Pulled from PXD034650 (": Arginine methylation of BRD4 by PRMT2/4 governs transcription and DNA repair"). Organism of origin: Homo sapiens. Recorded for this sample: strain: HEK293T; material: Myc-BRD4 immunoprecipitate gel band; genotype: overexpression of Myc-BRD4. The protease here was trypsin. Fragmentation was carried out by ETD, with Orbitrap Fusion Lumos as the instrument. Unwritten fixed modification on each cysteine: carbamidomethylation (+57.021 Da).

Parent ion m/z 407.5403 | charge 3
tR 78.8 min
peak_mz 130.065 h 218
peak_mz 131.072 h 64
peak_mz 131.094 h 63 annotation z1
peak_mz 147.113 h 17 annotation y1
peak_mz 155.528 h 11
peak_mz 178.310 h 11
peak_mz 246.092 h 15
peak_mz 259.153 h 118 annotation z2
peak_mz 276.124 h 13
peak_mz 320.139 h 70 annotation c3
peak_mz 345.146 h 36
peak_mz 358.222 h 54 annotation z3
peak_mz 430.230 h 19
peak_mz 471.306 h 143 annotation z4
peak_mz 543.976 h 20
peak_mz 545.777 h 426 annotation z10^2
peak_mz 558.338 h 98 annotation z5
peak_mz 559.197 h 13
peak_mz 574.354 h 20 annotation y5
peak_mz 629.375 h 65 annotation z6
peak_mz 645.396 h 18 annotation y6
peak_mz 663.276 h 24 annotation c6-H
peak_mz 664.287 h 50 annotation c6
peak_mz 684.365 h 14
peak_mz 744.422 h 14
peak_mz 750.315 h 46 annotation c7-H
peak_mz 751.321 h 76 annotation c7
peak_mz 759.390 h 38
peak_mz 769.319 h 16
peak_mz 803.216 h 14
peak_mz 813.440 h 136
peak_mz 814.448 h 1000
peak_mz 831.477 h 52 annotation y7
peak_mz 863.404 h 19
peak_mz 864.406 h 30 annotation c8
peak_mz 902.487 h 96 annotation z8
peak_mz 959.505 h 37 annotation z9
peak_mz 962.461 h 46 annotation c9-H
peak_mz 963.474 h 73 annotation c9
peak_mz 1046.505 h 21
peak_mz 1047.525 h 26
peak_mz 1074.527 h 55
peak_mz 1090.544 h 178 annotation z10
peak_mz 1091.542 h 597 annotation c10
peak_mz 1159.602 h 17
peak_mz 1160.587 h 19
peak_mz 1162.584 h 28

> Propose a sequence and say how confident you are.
{"NMGSWASLVQK": 0.99}

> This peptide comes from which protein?
Bromodomain-containing protein 4 (BRD4, O60885), residues 1198 to 1208.

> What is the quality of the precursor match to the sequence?
theoretical_mz=407.5413; error=-2.3 ppm.

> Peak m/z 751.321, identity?
m/z 751.321 is assigned as c7, that is, the first 7 residues (NMGSWAS), charge 1+.

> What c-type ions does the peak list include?
c3, c6, c7, c8, c9 and c10.